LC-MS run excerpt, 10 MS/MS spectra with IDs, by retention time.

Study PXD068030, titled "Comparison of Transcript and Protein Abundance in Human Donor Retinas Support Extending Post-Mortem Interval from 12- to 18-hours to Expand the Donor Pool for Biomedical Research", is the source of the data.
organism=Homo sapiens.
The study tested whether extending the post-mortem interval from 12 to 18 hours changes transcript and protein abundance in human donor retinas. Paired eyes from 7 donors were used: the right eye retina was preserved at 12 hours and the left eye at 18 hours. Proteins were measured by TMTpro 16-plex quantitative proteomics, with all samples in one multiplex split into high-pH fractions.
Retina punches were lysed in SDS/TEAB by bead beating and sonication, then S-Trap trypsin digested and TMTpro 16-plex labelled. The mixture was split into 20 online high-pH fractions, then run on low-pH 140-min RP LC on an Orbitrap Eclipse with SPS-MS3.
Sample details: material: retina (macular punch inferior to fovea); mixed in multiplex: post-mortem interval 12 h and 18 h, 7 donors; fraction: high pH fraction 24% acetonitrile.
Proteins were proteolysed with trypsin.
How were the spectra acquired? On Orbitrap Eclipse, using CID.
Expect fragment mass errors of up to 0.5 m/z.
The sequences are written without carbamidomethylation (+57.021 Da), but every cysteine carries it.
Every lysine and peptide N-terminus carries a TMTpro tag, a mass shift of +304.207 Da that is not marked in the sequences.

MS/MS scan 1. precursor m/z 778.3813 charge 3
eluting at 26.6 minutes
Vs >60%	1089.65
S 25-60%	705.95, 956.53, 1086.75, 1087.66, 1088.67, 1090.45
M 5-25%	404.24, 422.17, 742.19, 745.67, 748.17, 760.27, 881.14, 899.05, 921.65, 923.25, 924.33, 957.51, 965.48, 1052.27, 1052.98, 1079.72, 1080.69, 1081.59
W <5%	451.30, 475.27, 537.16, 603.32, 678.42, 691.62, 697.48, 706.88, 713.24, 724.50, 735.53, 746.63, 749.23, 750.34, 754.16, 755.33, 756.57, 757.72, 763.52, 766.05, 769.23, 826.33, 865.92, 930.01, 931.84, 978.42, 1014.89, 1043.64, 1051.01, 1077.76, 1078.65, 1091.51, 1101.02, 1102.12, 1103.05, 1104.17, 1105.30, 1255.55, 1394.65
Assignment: VAQCSQKPCEDSCR
Estimated probability: 0.99
Competing matches: none
Peaks accounted for:
404.24,b1
422.17,y3
475.27,b2
537.16,y4
603.32,b3
678.42,y8++
705.95,b7++
742.19,y9++
745.67,b8-H2O++
763.52,b4
826.33,y6
865.92,y11++
899.05,b10++
923.25,y7
924.33,y7 isotope
930.01,y12++
956.53,b11++
965.48,y13++
978.42,b6

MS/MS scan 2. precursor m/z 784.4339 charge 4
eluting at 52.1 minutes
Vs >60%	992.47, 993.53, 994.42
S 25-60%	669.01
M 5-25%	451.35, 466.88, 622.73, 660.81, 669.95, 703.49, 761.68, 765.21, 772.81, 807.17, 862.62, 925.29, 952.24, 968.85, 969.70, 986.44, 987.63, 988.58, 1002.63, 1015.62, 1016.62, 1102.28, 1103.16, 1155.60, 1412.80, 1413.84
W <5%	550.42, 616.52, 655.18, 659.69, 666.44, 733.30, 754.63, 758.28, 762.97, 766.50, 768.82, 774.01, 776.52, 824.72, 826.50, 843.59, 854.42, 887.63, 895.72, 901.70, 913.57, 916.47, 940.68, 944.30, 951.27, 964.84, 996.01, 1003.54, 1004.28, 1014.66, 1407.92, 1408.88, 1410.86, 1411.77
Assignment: GLSYETAENPRPVGQLADRPEVK
Estimated probability: 0.99
Competing matches: none
Peaks accounted for:
451.35,y1
466.88,y5++
550.42,y2
660.81,y15+++
776.52,y4
807.17,y12++
854.42,b5
862.62,b21+++
1102.28,b18++
1155.60,b8

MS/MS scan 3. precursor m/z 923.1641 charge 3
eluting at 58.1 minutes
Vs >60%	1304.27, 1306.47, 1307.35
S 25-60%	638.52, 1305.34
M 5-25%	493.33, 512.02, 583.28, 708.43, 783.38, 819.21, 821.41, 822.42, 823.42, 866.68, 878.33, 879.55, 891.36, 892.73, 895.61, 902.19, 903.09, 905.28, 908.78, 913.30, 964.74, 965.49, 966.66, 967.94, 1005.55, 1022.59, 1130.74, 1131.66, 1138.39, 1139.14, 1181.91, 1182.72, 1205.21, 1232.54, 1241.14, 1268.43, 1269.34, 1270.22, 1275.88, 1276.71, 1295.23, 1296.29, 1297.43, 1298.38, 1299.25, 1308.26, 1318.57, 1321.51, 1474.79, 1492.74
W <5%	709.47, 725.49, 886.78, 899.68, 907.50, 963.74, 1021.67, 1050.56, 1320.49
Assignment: TSPCQSPTISEGPVPSLPIRPSR
Estimated probability: 0.90
Competing matches: none
Peaks accounted for:
493.33,b2
512.02,y9++
638.52,y12++
708.43,y6-NH3
725.49,y6
821.41,y7-NH3
878.33,b5
902.19,y17++
907.50,y8-H2O
965.49,b6 or b16++
1005.55,y9-NH3
1022.59,y9
1138.39,y21++
1181.91,y22++
1205.21,b20++
1275.88,y12
1276.71,b9
1297.43,b22++
1492.74,b11

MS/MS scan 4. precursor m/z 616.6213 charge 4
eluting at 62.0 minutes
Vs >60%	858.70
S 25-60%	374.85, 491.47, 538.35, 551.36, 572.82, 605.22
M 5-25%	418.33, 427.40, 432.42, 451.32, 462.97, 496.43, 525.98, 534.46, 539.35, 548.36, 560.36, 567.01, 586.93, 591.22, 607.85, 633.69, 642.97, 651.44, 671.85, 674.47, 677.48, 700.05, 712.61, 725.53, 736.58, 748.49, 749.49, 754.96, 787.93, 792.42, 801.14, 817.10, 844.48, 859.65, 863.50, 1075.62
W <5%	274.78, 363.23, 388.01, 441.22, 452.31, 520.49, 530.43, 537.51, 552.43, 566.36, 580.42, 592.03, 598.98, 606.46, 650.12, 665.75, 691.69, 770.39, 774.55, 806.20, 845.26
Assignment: IPPLQADKEDPISK
Estimated probability: 0.99
Competing matches: none
Peaks accounted for:
374.85,y4++
418.33,b1
427.40,b5++
432.42,y5++
451.32,y1
452.31,y1 isotope
462.97,b6++
538.35,y2
539.35,y2 isotope
651.44,y3
725.53,b4
736.58,b8++
748.49,y4
749.49,y4 isotope
770.39,y8++
792.42,b9-NH3++ or b9-H2O++
801.14,b9++
806.20,y9++
858.70,b10++
863.50,y5

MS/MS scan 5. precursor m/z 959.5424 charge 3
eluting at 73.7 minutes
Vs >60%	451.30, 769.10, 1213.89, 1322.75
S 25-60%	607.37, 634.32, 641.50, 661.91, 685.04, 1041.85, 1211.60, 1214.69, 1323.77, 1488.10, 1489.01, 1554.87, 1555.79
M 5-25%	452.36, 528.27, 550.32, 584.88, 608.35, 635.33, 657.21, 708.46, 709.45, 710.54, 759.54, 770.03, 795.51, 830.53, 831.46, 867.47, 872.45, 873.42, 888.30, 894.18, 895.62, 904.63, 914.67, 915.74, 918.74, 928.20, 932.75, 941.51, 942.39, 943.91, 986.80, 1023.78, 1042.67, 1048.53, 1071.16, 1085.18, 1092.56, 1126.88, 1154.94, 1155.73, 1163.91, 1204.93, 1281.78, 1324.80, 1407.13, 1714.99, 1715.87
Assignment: EEAPVQPILSSVPTTEVSTGVK
Estimated probability: 0.99
Competing matches: none
Peaks accounted for:
451.30,y1
452.36,y1 isotope
550.32,y2
607.37,y3
608.35,y3 isotope
634.32,b3
635.33,b3 isotope
641.50,b9++
661.91,y10++
685.04,b10++
708.46,y4
709.45,y4 isotope
769.10,b12-H2O++
795.51,y5
830.53,b5
831.46,b5 isotope
918.74,b15-H2O++
941.51,b6-NH3
1041.85,b17++
1085.18,b18++
1213.89,b21++
1281.78,b9
1322.75,y10
1323.77,y10 isotope
1554.87,b12
1555.79,b12 isotope

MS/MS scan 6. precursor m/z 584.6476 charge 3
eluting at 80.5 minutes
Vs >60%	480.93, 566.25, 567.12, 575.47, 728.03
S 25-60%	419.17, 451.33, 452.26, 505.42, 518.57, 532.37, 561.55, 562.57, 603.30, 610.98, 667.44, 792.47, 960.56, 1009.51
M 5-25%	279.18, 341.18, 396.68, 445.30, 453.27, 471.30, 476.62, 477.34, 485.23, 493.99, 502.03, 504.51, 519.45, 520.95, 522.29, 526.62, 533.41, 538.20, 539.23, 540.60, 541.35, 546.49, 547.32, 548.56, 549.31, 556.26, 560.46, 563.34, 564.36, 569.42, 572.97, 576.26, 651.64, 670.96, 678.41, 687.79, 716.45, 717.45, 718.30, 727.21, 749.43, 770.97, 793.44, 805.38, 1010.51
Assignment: FPDQPFIALEDR
Estimated probability: 0.99
Competing matches: none
Peaks accounted for:
419.17,y3
480.93,y8++
518.57,b6++
532.37,y4
549.31,b2
566.25,b7-H2O++
575.47,b7++
603.30,y5
610.98,b8++
667.44,b9++
716.45,y6
717.45,y6 isotope
792.47,b4
793.44,b4 isotope
960.56,y8

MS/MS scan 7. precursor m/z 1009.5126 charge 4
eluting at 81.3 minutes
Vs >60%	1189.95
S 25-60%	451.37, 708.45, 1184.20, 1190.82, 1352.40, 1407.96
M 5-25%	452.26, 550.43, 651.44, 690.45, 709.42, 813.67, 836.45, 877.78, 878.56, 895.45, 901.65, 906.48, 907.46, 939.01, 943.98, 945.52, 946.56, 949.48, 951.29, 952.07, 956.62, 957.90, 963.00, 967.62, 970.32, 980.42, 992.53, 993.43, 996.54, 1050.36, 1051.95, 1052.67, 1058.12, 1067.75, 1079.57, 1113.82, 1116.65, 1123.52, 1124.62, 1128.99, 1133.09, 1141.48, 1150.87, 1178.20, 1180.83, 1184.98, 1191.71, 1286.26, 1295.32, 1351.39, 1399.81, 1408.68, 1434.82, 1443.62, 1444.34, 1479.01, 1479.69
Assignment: QTQDESPVYCLEFNSQQTQLLAAGDAQGTVK
Estimated probability: 0.90
Competing matches: none
Peaks accounted for:
451.37,y1
452.26,y1 isotope
550.43,y2
651.44,y3
690.45,y4-H2O
708.45,y4
709.42,y4 isotope
836.45,y5
906.48,b5
1051.95,b15++
1067.75,y18++
1079.57,y8
1141.48,y19++
1150.87,y9
1351.39,b20++
1407.96,b21++
1443.62,b22++
1479.01,b23++

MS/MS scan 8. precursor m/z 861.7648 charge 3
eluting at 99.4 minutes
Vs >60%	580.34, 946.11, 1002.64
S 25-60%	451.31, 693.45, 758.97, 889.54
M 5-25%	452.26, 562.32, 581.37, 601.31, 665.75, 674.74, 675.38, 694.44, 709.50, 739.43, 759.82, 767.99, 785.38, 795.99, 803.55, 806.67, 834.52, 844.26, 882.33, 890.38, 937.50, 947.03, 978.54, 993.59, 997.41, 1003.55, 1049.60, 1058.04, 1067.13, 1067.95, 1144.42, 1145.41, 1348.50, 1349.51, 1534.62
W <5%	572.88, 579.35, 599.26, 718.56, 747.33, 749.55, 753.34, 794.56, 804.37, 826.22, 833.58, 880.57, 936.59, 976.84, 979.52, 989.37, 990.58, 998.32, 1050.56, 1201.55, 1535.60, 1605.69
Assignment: DSDMEDFGFSVADGLLEK
Estimated probability: 0.99
Competing matches: none
Peaks accounted for:
451.31,y1
452.26,y1 isotope
562.32,y2-H2O
580.34,y2
581.37,y2 isotope
665.75,b9-H2O++
674.74,b9++
693.45,y3
694.44,y3 isotope
709.50,b10-H2O++
753.34,b4
758.97,b11-H2O++
767.99,b11++
803.55,b12++
882.33,b5
889.54,b14++
946.11,b15++
978.54,y6
979.52,y6 isotope
993.59,b16-H2O++
997.41,b6
998.32,b6 isotope
1002.64,b16++
1049.60,y7
1050.56,y7 isotope
1058.04,b17-H2O++
1067.13,b17++
1144.42,b7
1145.41,b7 isotope
1201.55,b8
1348.50,b9
1349.51,b9 isotope
1534.62,b11
1535.60,b11 isotope
1605.69,b12

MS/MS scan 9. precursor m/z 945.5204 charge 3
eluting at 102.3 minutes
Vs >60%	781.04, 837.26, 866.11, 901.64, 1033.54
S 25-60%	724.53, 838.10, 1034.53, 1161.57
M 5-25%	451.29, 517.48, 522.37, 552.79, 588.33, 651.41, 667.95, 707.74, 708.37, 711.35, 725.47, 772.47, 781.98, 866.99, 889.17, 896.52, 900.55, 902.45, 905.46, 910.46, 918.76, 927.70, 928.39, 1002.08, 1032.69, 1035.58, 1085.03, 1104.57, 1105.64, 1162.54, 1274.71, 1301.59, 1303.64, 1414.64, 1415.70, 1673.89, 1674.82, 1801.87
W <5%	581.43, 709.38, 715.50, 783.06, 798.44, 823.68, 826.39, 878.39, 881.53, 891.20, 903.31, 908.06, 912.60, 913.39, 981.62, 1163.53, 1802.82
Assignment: DCQGIIEDVILLGAPVEGEAK
Estimated probability: 0.99
Competing matches: none
Peaks accounted for:
451.29,y1
517.48,y7++
522.37,y2
552.79,y8++
581.43,y9++
651.41,y3
667.95,b9++
708.37,y4
709.38,y4 isotope
715.50,b10-H2O++
724.53,b10++
781.04,b11++
837.26,b12++ or y5
866.11,b13++
878.39,b5
901.64,b14++
1033.54,y7
1034.53,y7 isotope
1104.57,y8
1105.64,y8 isotope
1161.57,y9
1162.54,y9 isotope
1274.71,y10
1673.89,b12
1674.82,b12 isotope
1801.87,b14
1802.82,b14 isotope

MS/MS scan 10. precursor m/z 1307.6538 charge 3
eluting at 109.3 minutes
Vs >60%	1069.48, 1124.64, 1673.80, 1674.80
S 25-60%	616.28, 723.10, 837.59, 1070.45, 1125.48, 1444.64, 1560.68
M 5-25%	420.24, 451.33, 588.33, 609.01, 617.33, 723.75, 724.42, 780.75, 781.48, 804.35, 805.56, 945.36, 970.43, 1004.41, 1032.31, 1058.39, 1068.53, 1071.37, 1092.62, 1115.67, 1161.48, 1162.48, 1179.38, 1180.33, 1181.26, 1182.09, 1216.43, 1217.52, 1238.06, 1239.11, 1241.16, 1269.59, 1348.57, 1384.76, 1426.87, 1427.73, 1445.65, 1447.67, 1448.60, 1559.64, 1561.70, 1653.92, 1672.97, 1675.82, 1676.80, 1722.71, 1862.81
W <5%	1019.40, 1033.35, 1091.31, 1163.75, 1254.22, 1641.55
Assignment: DPVPSGFSAGEVLIPLADEYDPMFPNDYEK
Estimated probability: 0.99
Competing matches: none
Peaks accounted for:
420.24,b1
451.33,y1
588.33,a3
609.01,y7++
616.28,b3
617.33,b3 isotope
723.10,y9++
724.42,b12++
780.75,y10++ or b13++
837.59,b14++
1004.41,b7
1019.40,y14++
1069.48,y6
1070.45,y6 isotope
1115.67,y16-H2O++
1124.64,y16++
1162.48,b9
1181.26,y17++
1216.43,y7
1217.52,y7 isotope
1238.06,y18++
1348.57,b11
1426.87,b24++
1444.64,y9
1445.65,y9 isotope
1447.67,b12
1448.60,b12 isotope
1559.64,y10
1560.68,b13
1561.70,b13 isotope
1673.80,b14
1674.80,b14 isotope
1722.71,y11